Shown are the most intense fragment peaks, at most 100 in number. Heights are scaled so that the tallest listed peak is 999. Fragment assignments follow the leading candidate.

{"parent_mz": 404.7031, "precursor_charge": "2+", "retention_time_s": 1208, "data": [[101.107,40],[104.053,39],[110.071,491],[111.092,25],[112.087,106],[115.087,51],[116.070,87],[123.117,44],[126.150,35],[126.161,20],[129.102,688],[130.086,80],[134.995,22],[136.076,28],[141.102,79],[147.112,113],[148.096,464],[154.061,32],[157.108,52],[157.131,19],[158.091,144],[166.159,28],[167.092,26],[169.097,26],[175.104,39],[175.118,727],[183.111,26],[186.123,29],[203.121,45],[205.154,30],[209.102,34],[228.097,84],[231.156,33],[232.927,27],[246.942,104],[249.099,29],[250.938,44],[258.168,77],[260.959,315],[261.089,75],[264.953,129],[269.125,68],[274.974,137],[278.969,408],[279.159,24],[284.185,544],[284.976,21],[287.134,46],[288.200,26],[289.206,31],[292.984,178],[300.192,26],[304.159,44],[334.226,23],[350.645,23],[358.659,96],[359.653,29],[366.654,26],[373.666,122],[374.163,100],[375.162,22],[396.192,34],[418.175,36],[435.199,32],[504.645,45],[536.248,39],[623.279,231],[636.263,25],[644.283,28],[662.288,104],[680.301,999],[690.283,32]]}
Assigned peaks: y6 (680.301), y1 (175.118), y5 (623.279), y1-NH3 (158.091), imm R-NH3 (112.087), y6-H2O (662.288), y1-H2O (157.108), y2-NH3 (287.134), y2 (304.159), a1 (101.107), y4 (536.248), imm M (104.053), y3-NH3 (418.175), p-NH3 2+ (396.192), y3 (435.199), b2 (186.123), b2-NH3 (169.097)
Ranking:
- KGSTMER [confident, 99%]
Modifications: none
Elemental formula: C31H57N11O12S
Intensity explained: 33%
Cleavages seen: 6 of 6
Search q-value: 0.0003
Precursor neutral mass: 807.392 Da
Order not shown by the fragments: none

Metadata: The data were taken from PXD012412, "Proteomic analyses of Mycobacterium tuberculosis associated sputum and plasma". The study covers Mycobacterium tuberculosis and Homo sapiens. The peptides result from digestion with trypsin. Instrument: Q Exactive (fragmentation by HCD).